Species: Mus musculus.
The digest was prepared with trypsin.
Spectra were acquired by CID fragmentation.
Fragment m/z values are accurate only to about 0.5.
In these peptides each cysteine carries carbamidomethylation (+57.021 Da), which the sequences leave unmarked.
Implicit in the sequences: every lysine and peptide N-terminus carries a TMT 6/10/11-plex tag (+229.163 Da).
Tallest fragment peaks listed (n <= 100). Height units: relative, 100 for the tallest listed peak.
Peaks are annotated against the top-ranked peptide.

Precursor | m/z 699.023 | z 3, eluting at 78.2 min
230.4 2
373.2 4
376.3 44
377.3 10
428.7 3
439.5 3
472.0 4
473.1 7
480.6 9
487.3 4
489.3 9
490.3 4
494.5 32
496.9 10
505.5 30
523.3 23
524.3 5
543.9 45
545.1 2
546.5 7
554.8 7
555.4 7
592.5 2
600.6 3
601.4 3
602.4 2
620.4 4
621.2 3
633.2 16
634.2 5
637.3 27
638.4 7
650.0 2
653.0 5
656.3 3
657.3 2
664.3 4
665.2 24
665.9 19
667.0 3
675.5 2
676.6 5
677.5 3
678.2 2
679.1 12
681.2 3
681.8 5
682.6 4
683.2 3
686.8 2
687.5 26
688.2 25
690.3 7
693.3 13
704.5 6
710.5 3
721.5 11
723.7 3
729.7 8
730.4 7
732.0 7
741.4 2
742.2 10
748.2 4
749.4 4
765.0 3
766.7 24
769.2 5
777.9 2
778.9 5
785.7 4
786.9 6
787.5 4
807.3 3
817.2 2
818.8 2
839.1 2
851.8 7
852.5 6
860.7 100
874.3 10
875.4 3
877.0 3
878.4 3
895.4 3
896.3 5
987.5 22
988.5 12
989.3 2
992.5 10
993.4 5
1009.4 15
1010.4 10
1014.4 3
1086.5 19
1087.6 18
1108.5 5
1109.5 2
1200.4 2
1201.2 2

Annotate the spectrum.
376.3  y1
523.3  y2
637.3  y3
895.4  y5
1009.4  y6
505.5  y6++
1108.5  y7
554.8  y7++
732.0  y11++
633.2  b3
874.3  b6
987.5  b7
494.5  b7++
1086.5  b8
543.9  b8++
665.2  b10++
860.7  b13++
620.4  y3-NH3
749.4  y4-NH3
992.5  y6-NH3
693.3  p-H2O+++
377.3  y1 isotope
524.3  y2 isotope
634.2  b3 isotope
638.4  y3 isotope
875.4  b6 isotope
988.5  b7 isotope
993.4  y6-NH3 isotope
1010.4  y6 isotope
1109.5  y7 isotope

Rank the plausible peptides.
NECPSGIVNEENFK 99%

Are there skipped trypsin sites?
No missed sites.